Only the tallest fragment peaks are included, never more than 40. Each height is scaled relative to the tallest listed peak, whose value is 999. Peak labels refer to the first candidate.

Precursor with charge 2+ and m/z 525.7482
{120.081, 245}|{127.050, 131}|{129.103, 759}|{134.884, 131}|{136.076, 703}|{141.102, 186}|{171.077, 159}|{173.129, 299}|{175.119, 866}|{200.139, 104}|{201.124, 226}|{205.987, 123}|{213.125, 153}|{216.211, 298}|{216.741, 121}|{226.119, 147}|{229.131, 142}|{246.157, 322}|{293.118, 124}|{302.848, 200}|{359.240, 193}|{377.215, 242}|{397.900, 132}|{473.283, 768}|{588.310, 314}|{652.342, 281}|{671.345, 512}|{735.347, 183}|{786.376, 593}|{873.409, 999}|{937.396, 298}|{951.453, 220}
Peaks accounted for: 175.119 [y1 +R], 246.157 [y2 +A], 359.240 [y3 +L], 473.283 [y4 +N], 588.310 [y5 +D], 735.347 [y6 +M(+15.99)], 201.124 [b2 +IS], 229.131 [y2-17], 671.345 [y6-64], 786.376 [y7-64], 873.409 [y8-64], 173.129 [a2]
Top hit: ISDM(+15.99)DNLAR
Confidence: very strong, 99%
Theoretical neutral mass: 1049.4812 Da | Matched intensity: 53% | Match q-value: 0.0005 | Cleavage: one end was not made by the enzyme

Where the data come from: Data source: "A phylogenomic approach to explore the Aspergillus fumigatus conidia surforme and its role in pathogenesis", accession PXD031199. Recorded for this sample: material: conidial surface peptides (trypsin shaving); medium: potato dextrose agar. The peptides result from digestion with trypsin. Acquisition was done on Q Exactive HF.